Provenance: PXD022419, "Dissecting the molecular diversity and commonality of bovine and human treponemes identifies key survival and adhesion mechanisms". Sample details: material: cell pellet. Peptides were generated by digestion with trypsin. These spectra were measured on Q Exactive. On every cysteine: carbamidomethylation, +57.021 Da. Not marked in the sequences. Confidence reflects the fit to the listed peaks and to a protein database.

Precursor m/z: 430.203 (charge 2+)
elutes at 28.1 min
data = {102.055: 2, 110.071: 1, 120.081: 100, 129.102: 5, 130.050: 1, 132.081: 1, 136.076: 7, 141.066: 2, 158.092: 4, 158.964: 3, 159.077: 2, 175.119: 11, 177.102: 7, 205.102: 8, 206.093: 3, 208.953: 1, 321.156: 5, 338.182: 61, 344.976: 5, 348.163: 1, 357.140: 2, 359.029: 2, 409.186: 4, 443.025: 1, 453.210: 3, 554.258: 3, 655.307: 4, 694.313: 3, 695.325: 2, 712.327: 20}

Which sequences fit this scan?
FGTTDYR - confident

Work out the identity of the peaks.
120.08 is imm. F; 136.08 is imm. Y; 141.07 is internal-GT-H2O; 158.09 is y1-NH3; 159.08 is internal-GT; 175.12 is y1; 177.10 is a2; 321.16 is y2-NH3; 338.18 is y2; 453.21 is y3; 554.26 is y4; 655.31 is y5; 694.31 is y6-H2O; 712.33 is y6

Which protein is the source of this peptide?
Zinc metalloprotease (HMPREF9195_01896, A0AA87NKX8, Treponema medium), residues 49 to 55.

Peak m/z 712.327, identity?
m/z 712.327 is identified as y6, representing the last 6 residues (GTTDYR), charge 1+.